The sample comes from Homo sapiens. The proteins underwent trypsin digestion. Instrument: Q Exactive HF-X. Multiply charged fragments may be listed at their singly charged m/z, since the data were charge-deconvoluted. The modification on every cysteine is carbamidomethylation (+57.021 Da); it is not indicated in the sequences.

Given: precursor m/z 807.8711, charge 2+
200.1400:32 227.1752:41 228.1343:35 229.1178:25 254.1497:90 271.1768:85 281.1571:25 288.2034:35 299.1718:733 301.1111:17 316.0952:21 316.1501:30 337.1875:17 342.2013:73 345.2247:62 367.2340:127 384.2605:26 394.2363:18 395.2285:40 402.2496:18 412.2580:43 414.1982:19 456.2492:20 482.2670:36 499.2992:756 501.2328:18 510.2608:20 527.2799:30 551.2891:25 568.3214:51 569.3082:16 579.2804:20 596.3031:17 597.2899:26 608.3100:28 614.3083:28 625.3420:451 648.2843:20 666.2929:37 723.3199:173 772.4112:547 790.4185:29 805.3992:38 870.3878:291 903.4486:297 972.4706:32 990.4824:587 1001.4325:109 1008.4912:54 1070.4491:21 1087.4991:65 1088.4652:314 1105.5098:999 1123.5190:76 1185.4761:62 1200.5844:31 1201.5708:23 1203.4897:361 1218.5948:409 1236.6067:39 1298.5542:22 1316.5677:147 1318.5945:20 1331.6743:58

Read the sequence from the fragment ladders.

Given a precursor m/z of 807.8711 and a charge of 2+, the neutral mass equals 1613.728 Da.

Start at 19.018 (water plus a proton) and follow the y series from the C-terminus:
y2 288.2034: +269.1856 = a mass that would fit L/I + R
y3 345.2247: +57.0213 = G
y4 402.2496: +57.0249 = G
y5 499.2992: +97.0496 = P
y6 666.2929: +166.9937 = S(+79.97)
y7 723.3199: +57.0270 = G
y8 870.3878: +147.0679 = F
y9 1001.4325: +131.0447 = M
y10 1088.4652: +87.0327 = S
y11 1203.4897: +115.0245 = D
y12 1316.5677: +113.0780 = L/I
From: last y ion; to: whole peptide (MH+); difference: 298.17 = an unread stretch

Starting from a proton (1.007), the b series reads from the N-terminus:
b? 299.1718: +298.1645 = an unread stretch
b? 412.2580: +113.0862 = L/I
b? 527.2799: +115.0219 = D
b? 614.3083: +87.0284 = S

From these steps alone: [298.1645 Da]LDSMFGS[+79.9663]PGG[269.1856 Da]. L stands for leucine or isoleucine, which have the same mass.

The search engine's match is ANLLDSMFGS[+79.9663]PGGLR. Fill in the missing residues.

298.1645 = ANL (calculated 298.164)
269.1856 = LR (calculated 269.185)
The whole peptide comes to 1613.727 Da, against 1613.728 measured.

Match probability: 99%
Fragment assignments: [(200.1400, "internal NL-CO"), (227.1752, "internal LL"), (228.1343, "internal NL"), (229.1178, "internal LD"), (271.1768, "a3"), (281.1571, "b3-H2O"), (288.2034, "y2"), (299.1718, "b3"), (316.1501, "internal LDS"), (342.2013, "internal LLD"), (345.2247, "y3"), (384.2605, "a4"), (395.2285, "b4-NH3"), (402.2496, "y4"), (412.2580, "b4"), (456.2492, "internal NLLD"), (482.2670, "y5-NH3"), (499.2992, "y5"), (510.2608, "b5-NH3"), (527.2799, "b5"), (568.3214, "y6-H3PO4"), (596.3031, "b6-H2O"), (597.2899, "b6-NH3"), (614.3083, "b6"), (625.3420, "y7-H3PO4"), (648.2843, "y6-H2O"), (666.2929, "y6"), (723.3199, "y7"), (772.4112, "y8-H3PO4"), (870.3878, "y8"), (903.4486, "y9-H3PO4"), (990.4824, "y10-H3PO4"), (1001.4325, "y9"), (1070.4491, "y10-H2O"), (1088.4652, "y10"), (1105.5098, "y11-H3PO4"), (1185.4761, "y11-H2O"), (1203.4897, "y11"), (1218.5948, "y12-H3PO4"), (1298.5542, "y12-H2O"), (1316.5677, "y12"), (1331.6743, "y13-H3PO4")]